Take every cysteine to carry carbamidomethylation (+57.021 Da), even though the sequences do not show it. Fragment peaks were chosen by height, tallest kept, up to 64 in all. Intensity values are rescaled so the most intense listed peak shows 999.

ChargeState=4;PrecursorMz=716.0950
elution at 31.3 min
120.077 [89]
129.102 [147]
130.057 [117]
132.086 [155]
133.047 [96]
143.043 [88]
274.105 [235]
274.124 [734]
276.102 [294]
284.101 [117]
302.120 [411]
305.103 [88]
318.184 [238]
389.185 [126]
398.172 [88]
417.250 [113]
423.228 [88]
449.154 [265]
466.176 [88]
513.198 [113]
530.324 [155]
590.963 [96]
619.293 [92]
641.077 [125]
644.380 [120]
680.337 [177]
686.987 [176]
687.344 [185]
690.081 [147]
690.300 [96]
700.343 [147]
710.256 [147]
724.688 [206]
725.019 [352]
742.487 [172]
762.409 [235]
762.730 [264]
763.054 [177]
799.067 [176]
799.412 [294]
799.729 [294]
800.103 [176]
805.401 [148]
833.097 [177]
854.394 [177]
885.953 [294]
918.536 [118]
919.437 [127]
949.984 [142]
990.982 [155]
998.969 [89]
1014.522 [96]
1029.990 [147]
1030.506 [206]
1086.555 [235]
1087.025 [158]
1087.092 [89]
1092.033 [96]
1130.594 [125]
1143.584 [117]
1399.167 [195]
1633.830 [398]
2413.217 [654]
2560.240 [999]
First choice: DWM(+15.99)QLLCQHAYCERPDVILVGNK - probable
Modifications: oxidation on M3; Theoretical neutral mass: 2860.3459 Da; Precursor mass error: +1.8 ppm; Bond coverage: 10 of 22; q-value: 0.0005; Precursor neutral mass: 2860.351 Da; Residues whose order the peaks leave open: D1-W2, Q4-L5, A10-D16, V17-I18, V20-K23
Fragment annotation:
120.077 [89] n/a
129.102 [147] y1-H2O
130.057 [117] n/a
132.086 [155] n/a
133.047 [96] n/a
143.043 [88] n/a
274.105 [235] n/a
274.124 [734] n/a
276.102 [294] n/a
284.101 [117] b2-H2O
302.120 [411] n/a
305.103 [88] n/a
318.184 [238] n/a
389.185 [126] internal-M(+15.99)QL
398.172 [88] n/a
417.250 [113] y4
423.228 [88] n/a
449.154 [265] b3
466.176 [88] n/a
513.198 [113] n/a
530.324 [155] y5
590.963 [96] y15(3+)
619.293 [92] n/a
641.077 [125] n/a
644.380 [120] n/a
680.337 [177] n/a
686.987 [176] y17(3+)
687.344 [185] n/a
690.081 [147] n/a
690.300 [96] b5
700.343 [147] n/a
710.256 [147] n/a
724.688 [206] y18(3+)
725.019 [352] y18(3+) M+1
742.487 [172] y7
762.409 [235] n/a
762.730 [264] n/a
763.054 [177] n/a
799.067 [176] n/a
799.412 [294] n/a
799.729 [294] n/a
800.103 [176] n/a
805.401 [148] n/a
833.097 [177] n/a
854.394 [177] n/a
885.953 [294] y15(2+)
918.536 [118] n/a
919.437 [127] n/a
949.984 [142] y16(2+)
990.982 [155] n/a
998.969 [89] n/a
1014.522 [96] n/a
1029.990 [147] y17(2+)
1030.506 [206] n/a
1086.555 [235] y18(2+)
1087.025 [158] n/a
1087.092 [89] n/a
1092.033 [96] n/a
1130.594 [125] n/a
1143.584 [117] n/a
1399.167 [195] n/a
1633.830 [398] y14
2413.217 [654] y20
2560.240 [999] y21

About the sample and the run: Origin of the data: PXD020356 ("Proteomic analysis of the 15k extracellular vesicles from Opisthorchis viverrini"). The sample originates from Opisthorchis viverrini. Digestion: trypsin. Instrument: TripleTOF 6600.